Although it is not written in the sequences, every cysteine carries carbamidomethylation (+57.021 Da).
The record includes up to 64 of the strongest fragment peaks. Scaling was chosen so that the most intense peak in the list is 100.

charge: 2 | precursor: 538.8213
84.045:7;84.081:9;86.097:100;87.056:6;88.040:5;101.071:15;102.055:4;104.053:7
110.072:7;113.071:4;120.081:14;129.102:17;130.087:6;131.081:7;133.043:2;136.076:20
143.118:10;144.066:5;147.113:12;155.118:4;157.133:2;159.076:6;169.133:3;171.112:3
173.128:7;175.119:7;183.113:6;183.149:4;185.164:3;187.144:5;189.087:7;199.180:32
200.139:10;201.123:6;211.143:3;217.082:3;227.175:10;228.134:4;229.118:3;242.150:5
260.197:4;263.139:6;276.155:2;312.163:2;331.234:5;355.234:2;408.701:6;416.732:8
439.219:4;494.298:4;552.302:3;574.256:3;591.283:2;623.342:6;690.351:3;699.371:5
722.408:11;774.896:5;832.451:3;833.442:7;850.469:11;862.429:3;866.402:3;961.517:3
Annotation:
84.05	imm(E-H2O)
84.08	imm(K-NH3)
86.10	imm(L/I)
101.07	imm(Q)
102.06	imm(E)
129.10	y1-H2O
130.09	y1-NH3
136.08	imm(Y)
147.11	y1
199.18	a2
200.14	int(QV-CO)
201.12	int(VE-CO)
227.18	b2
228.13	int(QV)
229.12	int(VE)
242.15	int(LQ)
260.20	y2
331.23	y3
355.23	b3
416.73	y7-H2O^2
494.30	y4
623.34	y5
722.41	y6
832.45	y7-H2O
833.44	y7-NH3
850.47	y7
Interpretation: LLQVEYAIK [99%]
Modified residues: none; Formula: C51H85N11O14; Monoisotopic mass: 1075.6277 Da; From protein: 20S proteasome alpha subunit 3 (GL50803_0014497, E2RTW7); Position in protein: 17-25; Measured neutral mass: 1075.628 Da
Apparently also in the isolation window: DTYFIYEK, charge 2, m/z 539.76; its peaks: b2 217.08, y2 276.16, y3 439.22, y4 552.30, y5 699.37, y6 862.43

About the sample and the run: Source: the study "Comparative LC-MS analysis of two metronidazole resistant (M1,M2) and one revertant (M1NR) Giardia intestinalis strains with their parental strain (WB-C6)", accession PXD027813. Sample source (organism): Giardia lamblia ATCC 50803. The sample: material: trophozoite cells; medium: TYI-S-33; strain: WB-C6; genotype: parental, metronidazole sensitive. enzyme=trypsin. Measured on Q Exactive Plus (HCD).